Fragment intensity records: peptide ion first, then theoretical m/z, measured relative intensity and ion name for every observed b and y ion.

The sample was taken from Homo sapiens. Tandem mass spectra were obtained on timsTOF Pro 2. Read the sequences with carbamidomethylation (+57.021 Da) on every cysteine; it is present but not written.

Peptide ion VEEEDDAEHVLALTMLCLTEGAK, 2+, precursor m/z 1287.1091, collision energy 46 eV
picco 505.262: 61 = y5;
picco 602.230: 48 = b5;
picco 1022.501: 76 = y9;
picco 1054.396: 45 = b9;
picco 1123.549: 100 = y10

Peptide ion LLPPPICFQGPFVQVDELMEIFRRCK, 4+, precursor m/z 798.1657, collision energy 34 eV
picco 440.253: 58 = y6++;
picco 518.334: 69 = b5;
picco 570.294: 91 = y8++;
picco 626.836: 74 = y9++;
picco 631.418: 55 = b6;
picco 691.358: 78 = y10++;
picco 748.871: 89 = y11++;
picco 791.448: 59 = b7;
picco 798.405: 100 = y12++;
picco 862.435: 91 = y13++;
picco 911.969: 65 = y14++;
picco 938.517: 67 = b8;
picco 985.503: 83 = y15++;
picco 1034.029: 65 = y16++;
picco 1062.540: 86 = y17++;
picco 1066.575: 17 = b9;
picco 1123.597: 54 = b10;
picco 1126.569: 62 = y18++

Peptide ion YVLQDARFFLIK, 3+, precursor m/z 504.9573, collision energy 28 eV
picco 260.197: 23 = y2;
picco 263.139: 16 = b2;
picco 423.727: 30 = b7++;
picco 447.782: 75 = y7++;
picco 505.295: 32 = y8++;
picco 569.324: 20 = y9++;
picco 625.866: 100 = y10++;
picco 675.401: 35 = y11++;
picco 894.556: 18 = y7;
picco 993.515: 20 = b8;
picco 1009.583: 20 = y8;
picco 1137.641: 12 = y9;
picco 1253.668: 7 = b10

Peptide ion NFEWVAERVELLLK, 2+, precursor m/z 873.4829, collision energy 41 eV
picco 260.197: 100 = y2;
picco 262.119: 33 = b2;
picco 373.281: 67 = y3;
picco 391.161: 59 = b3;
picco 486.365: 31 = y4;
picco 577.241: 46 = b4;
picco 615.408: 29 = y5;
picco 676.309: 19 = b5;
picco 714.476: 21 = y6;
picco 747.346: 18 = b6;
picco 870.577: 21 = y7;
picco 876.389: 38 = b7;
picco 999.620: 40 = y8;
picco 1032.490: 25 = b8;
picco 1070.657: 31 = y9;
picco 1131.558: 15 = b9;
picco 1169.725: 15 = y10;
picco 1260.601: 40 = b10;
picco 1355.805: 27 = y11;
picco 1373.685: 9 = b11;
picco 1486.769: 24 = b12;
picco 1599.853: 25 = b13

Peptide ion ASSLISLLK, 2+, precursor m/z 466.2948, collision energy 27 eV
picco 260.197: 26 = y2;
picco 373.281: 21 = y3;
picco 460.313: 46 = y4;
picco 472.277: 27 = b5;
picco 573.397: 38 = y5;
picco 686.481: 100 = y6;
picco 773.513: 46 = y7;
picco 860.545: 26 = y8

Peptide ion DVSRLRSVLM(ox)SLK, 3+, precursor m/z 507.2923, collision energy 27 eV
picco 457.264: 38 = b8++;
picco 494.264: 43 = y4;
picco 513.806: 47 = b9++;
picco 571.320: 49 = b5;
picco 587.324: 68 = b10++;
picco 607.348: 46 = y5;
picco 630.840: 89 = b11++;
picco 687.382: 100 = b12++;
picco 727.421: 44 = b6;
picco 793.449: 41 = y7

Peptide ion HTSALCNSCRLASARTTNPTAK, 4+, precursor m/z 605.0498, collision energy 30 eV
picco 239.114: 100 = b2;
picco 326.146: 64 = b3;
picco 397.183: 34 = b4;
picco 416.250: 69 = y4;
picco 510.267: 60 = b5;
picco 686.316: 60 = b12++;
picco 732.389: 45 = y7;
picco 784.341: 76 = b7;
picco 1011.004: 73 = y18++;
picco 1031.403: 78 = b9;
picco 1046.523: 64 = y19++;
picco 1117.596: 48 = y11

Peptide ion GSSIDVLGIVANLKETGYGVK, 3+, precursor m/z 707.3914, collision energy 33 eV
picco 303.203: 99 = y3;
picco 460.204: 31 = b5;
picco 466.266: 48 = y4;
picco 559.272: 54 = b6;
picco 590.322: 96 = y11++;
picco 624.335: 37 = y6;
picco 639.856: 88 = y12++;
picco 672.356: 60 = b7;
picco 696.398: 69 = y13++;
picco 724.909: 100 = y14++;
picco 753.378: 52 = y7;
picco 781.451: 46 = y15++;
picco 830.985: 93 = y16++;
picco 881.473: 40 = y8;
picco 888.499: 86 = y17++;
picco 937.997: 70 = b19++;
picco 945.041: 50 = y18++;
picco 988.557: 93 = y19++;
picco 1108.600: 27 = y10;
picco 1179.637: 46 = y11;
picco 1278.705: 49 = y12;
picco 1561.895: 25 = y15

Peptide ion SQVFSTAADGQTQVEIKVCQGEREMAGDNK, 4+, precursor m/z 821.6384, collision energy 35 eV
picco 216.098: 37 = b2;
picco 261.156: 48 = y2;
picco 315.166: 87 = b3;
picco 433.204: 100 = y4;
picco 462.235: 6 = b4;
picco 549.267: 66 = b5;
picco 650.314: 52 = b6;
picco 721.352: 39 = b7;
picco 747.327: 74 = y13++;
picco 792.389: 15 = b8;
picco 811.375: 43 = y14++;
picco 907.416: 72 = b9;
picco 932.438: 44 = y16++;
picco 981.972: 49 = y17++;
picco 1025.499: 61 = b19++;
picco 1096.525: 43 = y19++;
picco 1160.555: 46 = y20++;
picco 1189.065: 44 = y21++;
picco 1246.579: 44 = y22++;
picco 1260.611: 41 = b23++;
picco 1282.097: 43 = y23++

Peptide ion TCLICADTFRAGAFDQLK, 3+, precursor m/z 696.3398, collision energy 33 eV
picco 375.170: 37 = b3;
picco 388.255: 37 = y3;
picco 627.336: 66 = y11++;
picco 648.284: 75 = b5;
picco 720.367: 41 = y13++;
picco 721.388: 64 = y6;
picco 778.409: 42 = y7;
picco 792.869: 100 = b14++;
picco 800.383: 72 = y14++;
picco 849.446: 22 = y8;
picco 856.925: 48 = y15++;
picco 913.467: 55 = y16++;
picco 970.953: 47 = b17++;
picco 993.482: 22 = y17++;
picco 1005.548: 24 = y9